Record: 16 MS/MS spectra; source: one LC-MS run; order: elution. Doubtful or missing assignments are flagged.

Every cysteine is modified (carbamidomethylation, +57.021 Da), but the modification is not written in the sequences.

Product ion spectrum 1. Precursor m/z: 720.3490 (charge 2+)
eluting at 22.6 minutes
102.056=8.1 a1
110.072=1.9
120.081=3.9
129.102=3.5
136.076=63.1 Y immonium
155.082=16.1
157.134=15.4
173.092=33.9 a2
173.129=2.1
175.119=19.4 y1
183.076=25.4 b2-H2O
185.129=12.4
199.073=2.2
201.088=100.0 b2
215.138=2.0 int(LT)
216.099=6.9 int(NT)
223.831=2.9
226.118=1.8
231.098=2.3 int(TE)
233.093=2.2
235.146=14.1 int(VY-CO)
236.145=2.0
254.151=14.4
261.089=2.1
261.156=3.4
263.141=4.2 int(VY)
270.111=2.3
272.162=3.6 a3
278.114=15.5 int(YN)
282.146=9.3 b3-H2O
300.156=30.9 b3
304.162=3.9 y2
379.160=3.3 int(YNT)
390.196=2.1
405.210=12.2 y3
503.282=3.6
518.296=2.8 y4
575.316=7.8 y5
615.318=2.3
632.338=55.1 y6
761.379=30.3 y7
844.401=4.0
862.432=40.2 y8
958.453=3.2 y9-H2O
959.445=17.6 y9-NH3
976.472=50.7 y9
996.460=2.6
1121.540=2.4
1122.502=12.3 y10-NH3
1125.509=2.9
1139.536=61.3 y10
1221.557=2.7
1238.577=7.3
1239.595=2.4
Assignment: EAVYNTEGGLTER selected as M+1
Confidence: 99%
Calculated mass: 1437.6736 Da
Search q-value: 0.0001
Measured neutral mass: 1438.683 Da (M+1 peak)

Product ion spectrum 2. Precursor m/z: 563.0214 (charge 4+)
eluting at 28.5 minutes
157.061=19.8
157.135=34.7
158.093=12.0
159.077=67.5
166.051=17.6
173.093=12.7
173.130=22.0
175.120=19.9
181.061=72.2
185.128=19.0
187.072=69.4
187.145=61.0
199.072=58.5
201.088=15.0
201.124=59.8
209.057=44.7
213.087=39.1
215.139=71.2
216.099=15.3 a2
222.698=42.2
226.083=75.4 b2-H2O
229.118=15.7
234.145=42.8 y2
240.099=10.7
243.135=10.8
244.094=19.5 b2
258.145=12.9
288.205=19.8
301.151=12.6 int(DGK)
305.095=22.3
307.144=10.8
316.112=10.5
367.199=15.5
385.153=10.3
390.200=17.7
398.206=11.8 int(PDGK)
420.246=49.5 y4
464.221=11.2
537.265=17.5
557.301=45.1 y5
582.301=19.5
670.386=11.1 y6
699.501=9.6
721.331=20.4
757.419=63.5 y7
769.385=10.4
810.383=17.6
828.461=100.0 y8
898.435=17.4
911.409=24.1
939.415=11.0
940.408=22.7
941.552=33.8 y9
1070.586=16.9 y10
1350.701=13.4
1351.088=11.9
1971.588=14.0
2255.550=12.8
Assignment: ENPDGKYDCVELASLHSVSK selected as M+1
Confidence: 90%
Calculated mass: 2247.0478 Da
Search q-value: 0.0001
Measured neutral mass: 2248.056 Da (M+1 peak)

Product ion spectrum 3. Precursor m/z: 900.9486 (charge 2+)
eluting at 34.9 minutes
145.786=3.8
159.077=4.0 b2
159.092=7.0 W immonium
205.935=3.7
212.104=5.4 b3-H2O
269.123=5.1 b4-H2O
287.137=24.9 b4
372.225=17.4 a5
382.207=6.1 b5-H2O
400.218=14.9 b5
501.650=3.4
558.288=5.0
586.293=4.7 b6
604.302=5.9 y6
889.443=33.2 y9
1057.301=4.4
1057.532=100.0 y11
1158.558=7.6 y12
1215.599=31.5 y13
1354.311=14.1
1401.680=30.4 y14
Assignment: SAAGIWGTPAPSTPTSGSR
Confidence: 90%
Calculated mass: 1799.8802 Da
Error: +1.3 ppm
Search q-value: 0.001
Measured neutral mass: 1799.883 Da

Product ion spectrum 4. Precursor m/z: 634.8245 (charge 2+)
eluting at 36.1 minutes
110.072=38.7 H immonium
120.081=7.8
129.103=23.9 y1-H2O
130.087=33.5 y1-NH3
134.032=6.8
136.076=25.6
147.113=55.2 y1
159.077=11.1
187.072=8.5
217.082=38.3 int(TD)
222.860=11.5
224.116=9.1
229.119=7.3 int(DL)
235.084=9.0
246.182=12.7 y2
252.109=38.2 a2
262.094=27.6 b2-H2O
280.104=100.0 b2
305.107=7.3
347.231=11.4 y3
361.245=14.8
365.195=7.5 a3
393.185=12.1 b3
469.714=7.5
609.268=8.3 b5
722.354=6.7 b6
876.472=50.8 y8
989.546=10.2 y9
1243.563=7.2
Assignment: (fo)-NHLTDLAETVK
Confidence: 90%
Calculated mass: 1267.6408 Da
Error: -5.0 ppm
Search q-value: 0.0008
Measured neutral mass: 1267.634 Da

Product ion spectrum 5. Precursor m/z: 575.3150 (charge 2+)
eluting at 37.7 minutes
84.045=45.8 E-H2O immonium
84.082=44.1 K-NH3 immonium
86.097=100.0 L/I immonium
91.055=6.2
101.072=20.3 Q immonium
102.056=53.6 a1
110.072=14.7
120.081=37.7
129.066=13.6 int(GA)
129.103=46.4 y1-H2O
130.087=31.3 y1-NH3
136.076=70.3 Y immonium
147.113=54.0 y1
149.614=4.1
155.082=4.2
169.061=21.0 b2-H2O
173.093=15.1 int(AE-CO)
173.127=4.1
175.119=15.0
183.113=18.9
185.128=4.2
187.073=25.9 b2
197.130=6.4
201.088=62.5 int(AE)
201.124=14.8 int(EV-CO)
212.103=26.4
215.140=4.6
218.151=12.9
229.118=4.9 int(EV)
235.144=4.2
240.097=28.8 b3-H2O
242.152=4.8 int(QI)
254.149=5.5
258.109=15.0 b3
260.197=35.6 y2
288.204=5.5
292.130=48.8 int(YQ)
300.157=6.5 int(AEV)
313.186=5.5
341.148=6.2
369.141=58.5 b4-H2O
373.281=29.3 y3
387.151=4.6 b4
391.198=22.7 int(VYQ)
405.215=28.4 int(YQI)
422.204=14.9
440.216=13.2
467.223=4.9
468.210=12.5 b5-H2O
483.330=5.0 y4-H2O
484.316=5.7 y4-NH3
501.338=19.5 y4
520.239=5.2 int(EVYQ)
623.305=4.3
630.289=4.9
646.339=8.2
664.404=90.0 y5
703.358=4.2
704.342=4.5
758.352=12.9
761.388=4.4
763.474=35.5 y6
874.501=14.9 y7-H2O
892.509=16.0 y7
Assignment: Q(deam)GAEVYQILK
Confidence: 99%
Calculated mass: 1148.6077 Da
Error: +6.7 ppm
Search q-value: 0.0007
Measured neutral mass: 1148.615 Da

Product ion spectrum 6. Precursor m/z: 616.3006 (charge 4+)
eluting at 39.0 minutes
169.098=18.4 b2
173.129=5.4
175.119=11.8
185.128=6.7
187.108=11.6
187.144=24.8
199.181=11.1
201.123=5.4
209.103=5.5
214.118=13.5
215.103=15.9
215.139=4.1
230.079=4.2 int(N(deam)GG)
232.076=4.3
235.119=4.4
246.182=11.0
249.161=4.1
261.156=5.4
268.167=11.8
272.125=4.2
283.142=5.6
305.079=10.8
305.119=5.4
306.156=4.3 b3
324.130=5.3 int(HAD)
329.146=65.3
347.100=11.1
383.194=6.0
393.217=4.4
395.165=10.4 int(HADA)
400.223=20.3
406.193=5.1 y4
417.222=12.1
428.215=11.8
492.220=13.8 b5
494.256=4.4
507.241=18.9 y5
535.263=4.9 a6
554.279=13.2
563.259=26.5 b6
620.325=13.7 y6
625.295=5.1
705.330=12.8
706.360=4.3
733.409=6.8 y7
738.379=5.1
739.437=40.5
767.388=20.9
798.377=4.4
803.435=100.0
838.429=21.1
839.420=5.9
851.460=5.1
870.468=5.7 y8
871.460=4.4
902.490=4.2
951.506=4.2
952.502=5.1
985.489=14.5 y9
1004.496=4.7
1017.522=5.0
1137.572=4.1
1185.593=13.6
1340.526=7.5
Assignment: APHADAPSN(deam)GGSTLSLDHLITGSDK
Confidence: 85%
Calculated mass: 2461.1721 Da
Error: +0.5 ppm
Measured neutral mass: 2461.173 Da

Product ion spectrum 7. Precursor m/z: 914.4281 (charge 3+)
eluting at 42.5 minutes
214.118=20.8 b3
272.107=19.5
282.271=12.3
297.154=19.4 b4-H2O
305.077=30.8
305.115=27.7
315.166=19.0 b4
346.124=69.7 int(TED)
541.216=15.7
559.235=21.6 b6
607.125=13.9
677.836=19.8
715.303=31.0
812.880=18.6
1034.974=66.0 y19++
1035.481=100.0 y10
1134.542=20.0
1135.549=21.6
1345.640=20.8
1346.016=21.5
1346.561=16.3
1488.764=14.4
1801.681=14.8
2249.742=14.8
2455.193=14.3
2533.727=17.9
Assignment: GGVTEDLPAYNPGDYRPGEAYAQGSR selected as M+1
Confidence: 60%
Measured neutral mass: 2740.262 Da (M+1 peak)

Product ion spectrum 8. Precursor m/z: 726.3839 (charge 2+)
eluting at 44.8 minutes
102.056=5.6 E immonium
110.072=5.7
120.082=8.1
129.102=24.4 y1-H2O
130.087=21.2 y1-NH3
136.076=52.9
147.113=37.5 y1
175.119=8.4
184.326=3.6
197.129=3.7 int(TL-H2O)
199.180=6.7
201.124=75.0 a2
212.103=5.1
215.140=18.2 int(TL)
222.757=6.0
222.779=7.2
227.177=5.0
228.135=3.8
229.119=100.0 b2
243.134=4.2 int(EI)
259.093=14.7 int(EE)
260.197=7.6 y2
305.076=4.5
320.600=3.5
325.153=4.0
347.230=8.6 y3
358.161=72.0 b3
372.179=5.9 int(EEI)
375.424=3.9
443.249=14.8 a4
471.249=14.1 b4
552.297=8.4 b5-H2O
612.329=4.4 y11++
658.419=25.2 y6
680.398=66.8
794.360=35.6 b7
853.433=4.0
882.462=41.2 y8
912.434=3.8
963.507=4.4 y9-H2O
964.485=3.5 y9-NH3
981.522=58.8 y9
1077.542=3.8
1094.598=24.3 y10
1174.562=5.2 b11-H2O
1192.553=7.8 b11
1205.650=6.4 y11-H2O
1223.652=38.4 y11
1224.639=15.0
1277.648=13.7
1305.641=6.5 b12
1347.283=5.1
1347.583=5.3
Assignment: VEEIVSDPTLSLK plus a sodium ion in place of a proton (+21.982 Da), site not determined
Confidence: 90%
Measured neutral mass: 1450.753 Da

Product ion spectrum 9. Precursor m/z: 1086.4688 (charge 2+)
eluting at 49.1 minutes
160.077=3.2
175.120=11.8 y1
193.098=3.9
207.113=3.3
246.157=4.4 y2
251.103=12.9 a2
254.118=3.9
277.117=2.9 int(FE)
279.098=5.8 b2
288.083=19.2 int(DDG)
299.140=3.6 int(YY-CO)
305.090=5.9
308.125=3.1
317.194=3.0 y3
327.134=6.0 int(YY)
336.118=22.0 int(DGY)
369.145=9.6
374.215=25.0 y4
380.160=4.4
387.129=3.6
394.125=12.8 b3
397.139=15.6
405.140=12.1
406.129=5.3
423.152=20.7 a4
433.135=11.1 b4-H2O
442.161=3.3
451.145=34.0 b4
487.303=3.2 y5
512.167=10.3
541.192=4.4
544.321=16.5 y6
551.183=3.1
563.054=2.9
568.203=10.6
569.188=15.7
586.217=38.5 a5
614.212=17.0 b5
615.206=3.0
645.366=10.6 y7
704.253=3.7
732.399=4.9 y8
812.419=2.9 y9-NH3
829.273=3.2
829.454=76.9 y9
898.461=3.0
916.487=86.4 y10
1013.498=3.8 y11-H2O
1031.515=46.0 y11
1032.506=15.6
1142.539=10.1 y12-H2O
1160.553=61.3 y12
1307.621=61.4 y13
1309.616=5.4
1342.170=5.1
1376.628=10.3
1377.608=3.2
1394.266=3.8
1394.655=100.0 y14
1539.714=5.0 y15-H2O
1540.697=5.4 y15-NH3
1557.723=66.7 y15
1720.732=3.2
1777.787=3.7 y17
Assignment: YDDGYYSFEDSPSTGLGAAR selected as M+1
Confidence: 99%
Calculated mass: 2169.9127 Da
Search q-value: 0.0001
Measured neutral mass: 2170.923 Da (M+1 peak)

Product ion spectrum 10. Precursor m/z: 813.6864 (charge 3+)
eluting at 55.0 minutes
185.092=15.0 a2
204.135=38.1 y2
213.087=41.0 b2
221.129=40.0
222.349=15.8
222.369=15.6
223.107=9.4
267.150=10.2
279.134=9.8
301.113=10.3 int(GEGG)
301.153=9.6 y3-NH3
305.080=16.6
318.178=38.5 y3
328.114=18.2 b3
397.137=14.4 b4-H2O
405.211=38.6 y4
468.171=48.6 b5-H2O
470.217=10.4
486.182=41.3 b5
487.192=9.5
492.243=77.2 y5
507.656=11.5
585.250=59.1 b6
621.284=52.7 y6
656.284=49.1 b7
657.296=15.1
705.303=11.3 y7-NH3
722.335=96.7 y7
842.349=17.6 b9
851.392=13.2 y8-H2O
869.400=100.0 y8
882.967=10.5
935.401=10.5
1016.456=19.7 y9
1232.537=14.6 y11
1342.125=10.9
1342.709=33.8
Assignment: DPDSAVAGEGGSYDTFFTESSNGK selected as M+1
Confidence: 99%
Calculated mass: 2437.0194 Da
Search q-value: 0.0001
Measured neutral mass: 2438.037 Da (M+1 peak)

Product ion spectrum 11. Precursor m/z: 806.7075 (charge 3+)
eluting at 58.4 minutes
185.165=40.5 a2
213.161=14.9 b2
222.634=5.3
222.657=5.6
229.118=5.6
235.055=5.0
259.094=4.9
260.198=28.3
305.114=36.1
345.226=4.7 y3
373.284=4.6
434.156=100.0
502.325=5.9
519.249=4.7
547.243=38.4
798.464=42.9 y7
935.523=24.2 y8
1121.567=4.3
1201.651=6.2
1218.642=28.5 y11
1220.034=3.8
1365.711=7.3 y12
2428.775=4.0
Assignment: VLDTGGSDM(ox)CFPADHPGWLGLR selected as M+1
Confidence: 90%
Calculated mass: 2416.0940 Da
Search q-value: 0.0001
Measured neutral mass: 2417.101 Da (M+1 peak)

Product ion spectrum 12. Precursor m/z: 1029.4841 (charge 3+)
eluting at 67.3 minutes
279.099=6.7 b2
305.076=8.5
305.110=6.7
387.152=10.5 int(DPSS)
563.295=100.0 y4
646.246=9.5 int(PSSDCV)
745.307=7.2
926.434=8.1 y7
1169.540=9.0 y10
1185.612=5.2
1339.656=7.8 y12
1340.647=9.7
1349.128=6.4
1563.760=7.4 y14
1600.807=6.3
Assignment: YDPSSDCVVVTEGISHGIGSVFTDPQYR selected as M+1
Confidence: 60%
Measured neutral mass: 3085.430 Da (M+1 peak)

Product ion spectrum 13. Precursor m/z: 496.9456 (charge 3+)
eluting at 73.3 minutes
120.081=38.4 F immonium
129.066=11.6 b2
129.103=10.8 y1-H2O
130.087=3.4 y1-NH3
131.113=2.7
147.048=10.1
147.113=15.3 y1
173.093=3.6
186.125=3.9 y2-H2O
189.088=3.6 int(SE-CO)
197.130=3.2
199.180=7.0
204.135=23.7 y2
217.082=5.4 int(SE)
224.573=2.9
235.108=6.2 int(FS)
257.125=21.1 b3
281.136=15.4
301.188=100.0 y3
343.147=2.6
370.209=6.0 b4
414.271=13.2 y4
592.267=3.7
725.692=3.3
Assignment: GAQLIDFSELIPGK selected as M+1
Confidence: 99%
Calculated mass: 1486.8031 Da
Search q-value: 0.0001
Measured neutral mass: 1487.815 Da (M+1 peak)

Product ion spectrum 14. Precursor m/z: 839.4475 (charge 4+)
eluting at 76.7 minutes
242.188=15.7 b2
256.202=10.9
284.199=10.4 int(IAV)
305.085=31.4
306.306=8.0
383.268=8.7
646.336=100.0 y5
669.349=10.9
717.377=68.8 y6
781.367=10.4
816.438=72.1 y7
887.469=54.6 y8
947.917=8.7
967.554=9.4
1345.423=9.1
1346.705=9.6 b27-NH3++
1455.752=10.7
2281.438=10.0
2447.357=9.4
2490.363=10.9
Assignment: LKPPFPAAVGLFGCPSTVAN(deam)VETIAVAPTICR
Confidence: 40%
Alternative assignments: LKPPFPAAVGLFGCPSTVANVETIAVAPTICR selected as M+1 (15%)
A deamidated peptide is hard to tell from a heavier isotope of the unmodified one.
Measured neutral mass: 3353.761 Da

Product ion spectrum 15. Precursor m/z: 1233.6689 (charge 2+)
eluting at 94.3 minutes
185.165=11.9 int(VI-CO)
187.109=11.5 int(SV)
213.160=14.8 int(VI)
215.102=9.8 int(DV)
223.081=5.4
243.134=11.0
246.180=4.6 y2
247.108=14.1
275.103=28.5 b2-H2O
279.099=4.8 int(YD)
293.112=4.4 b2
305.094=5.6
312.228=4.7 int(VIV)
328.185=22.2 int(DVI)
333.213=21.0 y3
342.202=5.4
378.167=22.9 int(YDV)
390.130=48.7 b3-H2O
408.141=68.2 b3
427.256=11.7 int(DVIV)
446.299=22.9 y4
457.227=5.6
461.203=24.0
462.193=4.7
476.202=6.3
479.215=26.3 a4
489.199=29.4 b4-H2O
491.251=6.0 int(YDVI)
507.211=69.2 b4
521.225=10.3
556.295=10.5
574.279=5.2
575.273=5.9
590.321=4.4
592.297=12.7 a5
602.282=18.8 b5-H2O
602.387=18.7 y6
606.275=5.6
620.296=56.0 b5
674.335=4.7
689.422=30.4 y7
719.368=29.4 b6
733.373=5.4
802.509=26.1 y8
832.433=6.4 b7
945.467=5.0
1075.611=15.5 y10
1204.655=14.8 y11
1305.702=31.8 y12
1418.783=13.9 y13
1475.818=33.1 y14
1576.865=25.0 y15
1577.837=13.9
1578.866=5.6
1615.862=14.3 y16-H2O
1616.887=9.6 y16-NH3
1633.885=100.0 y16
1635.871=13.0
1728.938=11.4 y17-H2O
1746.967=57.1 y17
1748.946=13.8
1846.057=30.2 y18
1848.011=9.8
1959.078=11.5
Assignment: EYDVIVLGTGLTECILSGVLSVK selected as M+1
Confidence: 99%
Calculated mass: 2464.3135 Da
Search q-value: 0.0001
Measured neutral mass: 2465.323 Da (M+1 peak)

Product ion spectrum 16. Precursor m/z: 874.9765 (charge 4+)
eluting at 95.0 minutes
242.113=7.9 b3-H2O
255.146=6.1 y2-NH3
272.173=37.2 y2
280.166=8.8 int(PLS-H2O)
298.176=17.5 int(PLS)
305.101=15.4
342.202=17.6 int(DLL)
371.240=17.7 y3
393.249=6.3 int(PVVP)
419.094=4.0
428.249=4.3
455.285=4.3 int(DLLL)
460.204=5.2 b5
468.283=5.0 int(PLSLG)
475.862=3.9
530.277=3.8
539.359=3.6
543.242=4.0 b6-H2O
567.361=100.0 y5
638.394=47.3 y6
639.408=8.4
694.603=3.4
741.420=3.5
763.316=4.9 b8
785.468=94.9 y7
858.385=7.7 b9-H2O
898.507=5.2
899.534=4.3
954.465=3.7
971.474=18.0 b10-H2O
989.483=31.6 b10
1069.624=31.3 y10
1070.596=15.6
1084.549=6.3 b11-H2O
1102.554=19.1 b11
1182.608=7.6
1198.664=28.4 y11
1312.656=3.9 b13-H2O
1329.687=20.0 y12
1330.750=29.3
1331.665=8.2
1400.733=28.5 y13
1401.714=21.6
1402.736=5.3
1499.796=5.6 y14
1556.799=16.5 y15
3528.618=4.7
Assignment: ATSAETSDLLLLDVVPLSLGVAMEGNIFAPVVPR selected as M+2
Confidence: 90%
Calculated mass: 3493.8742 Da
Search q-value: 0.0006
Measured neutral mass: 3495.877 Da (M+2 peak)

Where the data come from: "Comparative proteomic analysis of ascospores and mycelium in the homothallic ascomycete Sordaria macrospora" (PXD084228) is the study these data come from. This one is from Sordaria macrospora. Sample details: genotype: wild type; medium: SWG medium. The proteins underwent trypsin digestion. Setup: Q Exactive HF, HCD.